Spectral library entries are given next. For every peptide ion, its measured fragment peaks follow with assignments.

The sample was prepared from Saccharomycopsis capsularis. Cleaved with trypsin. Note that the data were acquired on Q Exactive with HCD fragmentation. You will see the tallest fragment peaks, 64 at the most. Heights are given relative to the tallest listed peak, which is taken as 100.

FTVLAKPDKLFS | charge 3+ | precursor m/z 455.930
101.07 / 3%
103.05 / 4%
104.05 / 4%
110.07 / 4%
120.07 / 3%
120.08 / 100% (immonium F)
120.09 / 3%
129.10 / 62%
130.09 / 11%
136.08 / 6%
143.12 / 11%
147.11 / 11%
155.12 / 3%
157.13 / 3%
159.09 / 7%
168.06 / 2%
173.13 / 17%
175.12 / 4%
176.11 / 34%
183.11 / 4%
185.09 / 3%
185.16 / 10%
186.09 / 5%
200.14 / 13%
201.12 / 10%
213.09 / 5%
213.16 / 7%
221.13 / 19% (a2)
231.11 / 10% (b2-H2O)
232.90 / 2%
233.09 / 3%
248.07 / 2%
249.12 / 8% (b2)
261.09 / 4%
276.17 / 2%
282.11 / 2%
294.18 / 11%
300.12 / 6%
314.21 / 4% (int(TVL))
330.18 / 3% (b3-H2O)
366.21 / 2%
367.20 / 3%
374.25 / 3%
385.21 / 3%
395.19 / 3%
413.20 / 2%
417.74 / 4% (y7++)
453.25 / 3% (y8++)
494.30 / 6% (y4)
509.80 / 3% (y9++)
510.30 / 4% (y9++ iso1)
532.28 / 3%
559.33 / 3% (y10++)
560.27 / 4%
618.32 / 2%
625.73 / 2%
688.36 / 5% (y6-H2O)
706.37 / 25% (y6)
804.40 / 3%
834.46 / 4% (y7)
905.50 / 6% (y8)
935.41 / 2%
1018.59 / 3% (y9)
1091.24 / 3%
Posterior probability: 99%